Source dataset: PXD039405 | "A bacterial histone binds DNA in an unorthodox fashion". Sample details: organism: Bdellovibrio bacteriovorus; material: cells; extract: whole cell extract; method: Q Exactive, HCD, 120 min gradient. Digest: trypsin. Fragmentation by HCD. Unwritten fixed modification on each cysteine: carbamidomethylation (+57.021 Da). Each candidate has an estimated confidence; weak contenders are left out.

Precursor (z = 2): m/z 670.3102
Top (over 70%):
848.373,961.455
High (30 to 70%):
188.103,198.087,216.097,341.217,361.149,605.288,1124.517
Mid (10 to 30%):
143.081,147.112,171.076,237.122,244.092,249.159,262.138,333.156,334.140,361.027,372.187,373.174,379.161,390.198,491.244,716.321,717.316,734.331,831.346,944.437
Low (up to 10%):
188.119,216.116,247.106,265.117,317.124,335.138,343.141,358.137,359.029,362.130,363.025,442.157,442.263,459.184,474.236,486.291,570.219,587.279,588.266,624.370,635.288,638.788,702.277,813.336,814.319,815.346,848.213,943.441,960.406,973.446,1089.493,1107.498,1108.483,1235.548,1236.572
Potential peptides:
* NTYLNENTQDK - very high
Molecular formula: C55H86N16O23
Calculated mass: 1338.6052 Da
Precursor mass error: +0.5 ppm
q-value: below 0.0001
Protein: Uncharacterized protein (B9G79_01135, A0A1Z3N466)
Location: 334-344
Organism: Bdellovibrio bacteriovorus
Annotation: y(7) (848.373), y(8) (961.455), b(2) (216.097), y(9) (1124.517), a(2) (188.103), b(2)-H2O (198.087), y(5) (605.288), b(3)-H2O (361.149), y(6) (734.331), b(3) (379.161), y(7)-NH3 (831.346), y(4) (491.244), internal TY-CO (237.122), y(2) (262.138), y(3)-NH3 (373.174), internal NE (244.092), y(3) (390.198), y(8)-NH3 (944.437), y(6)-H2O (716.321), b(6)-H2O (717.316), y(3)-H2O (372.187), y(1) (147.112), internal NENT (459.184), b(3)-NH3 (362.130), internal TY (265.117), internal NEN (358.137), internal TY-H2O (247.106), y(5)-H2O (587.279), y(8)-H2O (943.441), y(9)-NH3 (1107.498), b(4)-H2O (474.236)